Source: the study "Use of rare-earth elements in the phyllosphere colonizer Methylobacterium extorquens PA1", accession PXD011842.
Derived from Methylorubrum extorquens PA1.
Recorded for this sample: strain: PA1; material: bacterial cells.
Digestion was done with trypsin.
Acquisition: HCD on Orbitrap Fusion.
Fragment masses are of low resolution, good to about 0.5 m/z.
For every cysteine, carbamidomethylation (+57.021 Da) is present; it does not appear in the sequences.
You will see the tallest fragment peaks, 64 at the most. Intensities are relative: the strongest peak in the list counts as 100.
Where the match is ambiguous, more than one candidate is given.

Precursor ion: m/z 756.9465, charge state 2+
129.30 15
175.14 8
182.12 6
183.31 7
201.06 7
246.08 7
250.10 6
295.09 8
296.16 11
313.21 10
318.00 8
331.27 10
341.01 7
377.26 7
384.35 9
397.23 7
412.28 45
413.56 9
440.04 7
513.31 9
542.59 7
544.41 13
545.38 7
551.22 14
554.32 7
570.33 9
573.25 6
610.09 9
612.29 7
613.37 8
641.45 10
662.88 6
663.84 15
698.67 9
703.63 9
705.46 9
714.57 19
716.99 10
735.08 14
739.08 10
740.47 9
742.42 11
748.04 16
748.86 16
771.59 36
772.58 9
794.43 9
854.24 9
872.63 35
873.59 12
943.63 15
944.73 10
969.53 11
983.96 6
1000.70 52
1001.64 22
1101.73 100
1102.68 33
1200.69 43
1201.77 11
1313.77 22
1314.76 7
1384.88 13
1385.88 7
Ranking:
1. KALVTGATGGLGGAIAR, near certain
Modifications: none
Calculated mass: 1511.8784 Da
Precursor error: +0.0 ppm
Share of listed intensity explained: 70%
Observed mass: 1511.878 Da
Order not fixed by the main ion series: G10-L11, G12-I15
Peak identities: 175.14 [y1]; 246.08 [y2]; 544.41 [y6]; 714.57 [y8]; 771.59 [y9]; 872.63 [y10]; 943.63 [y11]; 1000.70 [y12]; 1101.73 [y13]; 1200.69 [y14]; 1313.77 [y15]; 1384.88 [y16]; 313.21 [b3]; 412.28 [b4]; 513.31 [b5]; 570.33 [b6]; 641.45 [b7]; 742.42 [b8]; 969.53 [b11]; 182.12 [b2-H2O]; 183.31 [b2-NH3]; 296.16 [b3-NH3]; 384.35 [a4]; 613.37 [a7]; 748.04 [p-H2O^2]; 772.58 [y9 13C]; 873.59 [y10 13C]; 944.73 [y11 13C]; 1001.64 [y12 13C]; 1102.68 [y13 13C]; 1201.77 [y14 13C]; 1314.76 [y15 13C]; 1385.88 [y16 13C]